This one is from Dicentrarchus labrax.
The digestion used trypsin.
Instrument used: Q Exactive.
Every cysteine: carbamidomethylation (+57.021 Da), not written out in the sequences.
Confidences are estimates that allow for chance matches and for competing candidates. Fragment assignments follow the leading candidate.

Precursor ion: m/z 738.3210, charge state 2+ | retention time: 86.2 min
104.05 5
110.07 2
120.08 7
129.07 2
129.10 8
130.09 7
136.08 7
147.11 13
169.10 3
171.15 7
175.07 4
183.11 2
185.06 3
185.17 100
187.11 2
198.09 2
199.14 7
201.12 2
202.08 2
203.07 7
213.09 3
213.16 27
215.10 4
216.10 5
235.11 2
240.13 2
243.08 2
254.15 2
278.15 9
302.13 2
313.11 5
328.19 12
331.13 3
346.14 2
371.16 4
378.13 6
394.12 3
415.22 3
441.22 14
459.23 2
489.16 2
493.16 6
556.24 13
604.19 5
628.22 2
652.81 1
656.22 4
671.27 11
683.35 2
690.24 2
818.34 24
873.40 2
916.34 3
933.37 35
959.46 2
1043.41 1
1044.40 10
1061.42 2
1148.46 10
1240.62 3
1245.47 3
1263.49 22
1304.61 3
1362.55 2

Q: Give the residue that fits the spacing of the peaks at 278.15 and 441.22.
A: Gap of 163.07 observed, consistent with residue mass 163.06 for tyrosine (Y).

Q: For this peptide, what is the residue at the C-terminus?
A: Lysine, symbol K.

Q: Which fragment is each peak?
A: 147.11 -> y1 | 278.15 -> y2 | 441.22 -> y3 | 556.24 -> y4 | 671.27 -> y5 | 818.34 -> y6 | 933.37 -> y7 | 1061.42 -> y8 | 1148.46 -> y9 | 1263.49 -> y10 | 1362.55 -> y11 | 213.16 -> b2 | 328.19 -> b3 | 415.22 -> b4 | 129.10 -> y1-H2O | 130.09 -> y1-NH3 | 916.34 -> y7-NH3 | 1043.41 -> y8-H2O | 1044.40 -> y8-NH3 | 1245.47 -> y10-H2O | 185.17 -> a2 | 175.07 -> int. DS-CO | 185.06 -> int. DS-H2O | 187.11 -> int. VD-CO | 198.09 -> int. SQ-H2O | 203.07 -> int. DS | 215.10 -> int. VD | 216.10 -> int. SQ | 302.13 -> int. VDS | 313.11 -> int. DSQ-H2O | 331.13 -> int. DSQ | 378.13 -> int. N(deam)FD | 394.12 -> int. DDY | 493.16 -> int. N(deam)FDD | 104.05 -> immonium M | 120.08 -> immonium F | 136.08 -> immonium Y

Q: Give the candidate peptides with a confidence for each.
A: LVDSQN(deam)FDDYMK (almost certain, 99%)

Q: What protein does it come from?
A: Cellular retinoic acid-binding protein 1 (fabp7a, A0A8P4KRT7), residues 11 to 22.

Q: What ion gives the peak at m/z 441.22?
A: The m/z 441.22 peak is y3, meaning the last 3 residues (YMK), charge 1+.

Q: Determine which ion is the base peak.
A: The annotation at m/z 185.17 is a2, which stands for the first 2 residues (LV), charge 1+, minus CO.